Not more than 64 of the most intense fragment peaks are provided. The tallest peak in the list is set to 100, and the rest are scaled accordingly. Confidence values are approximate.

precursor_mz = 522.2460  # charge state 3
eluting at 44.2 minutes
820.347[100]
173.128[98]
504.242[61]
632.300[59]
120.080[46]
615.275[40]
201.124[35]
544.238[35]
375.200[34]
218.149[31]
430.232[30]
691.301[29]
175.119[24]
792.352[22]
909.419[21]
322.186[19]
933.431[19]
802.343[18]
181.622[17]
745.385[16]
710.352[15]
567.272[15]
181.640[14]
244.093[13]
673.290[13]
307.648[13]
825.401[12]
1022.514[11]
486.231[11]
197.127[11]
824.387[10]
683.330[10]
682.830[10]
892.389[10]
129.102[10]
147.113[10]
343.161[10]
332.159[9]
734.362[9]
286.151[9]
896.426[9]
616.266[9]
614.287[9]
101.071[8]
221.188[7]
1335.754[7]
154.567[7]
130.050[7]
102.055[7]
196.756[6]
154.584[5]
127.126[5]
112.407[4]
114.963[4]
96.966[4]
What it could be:
1) EREEFELQEAER [secure, 99%]
PTMs: none; Chemical formula: C65H101N19O26; Calculated monoisotopic mass: 1563.7165 Da; Precursor mass error: -0.2 ppm; Matched intensity: 53%; Backbone bonds with an ion: 8 of 11; Order not shown by the fragments: E1-R2, A10-E11
Peaks accounted for: imm Q = 101.071 | a_1 = 102.055 | imm F = 120.080 | y_1 = 175.119 | b_2 = 286.151 | y_5-H2O++ = 307.648 | y_3 = 375.200 | y_4-H2O = 486.231 | y_4 = 504.242 | b_4 = 544.238 | y_5-H2O = 614.287 | y_5-NH3 = 615.275 | y_5 = 632.300 | b_5-H2O = 673.290 | b_5 = 691.301 | y_6 = 745.385 | a_6 = 792.352 | b_6-H2O = 802.343 | b_6 = 820.347 | b_7 = 933.431

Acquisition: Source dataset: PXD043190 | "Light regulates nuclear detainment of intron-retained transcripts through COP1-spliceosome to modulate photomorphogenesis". Sample: Arabidopsis thaliana. Recorded for this sample: genotype: DCS1 overexpression (YFP tag); treatment: immunoprecipitation bait DCS1 (YFP tag). Digestion protease: trypsin. Instrument: Orbitrap Fusion; fragmentation: HCD.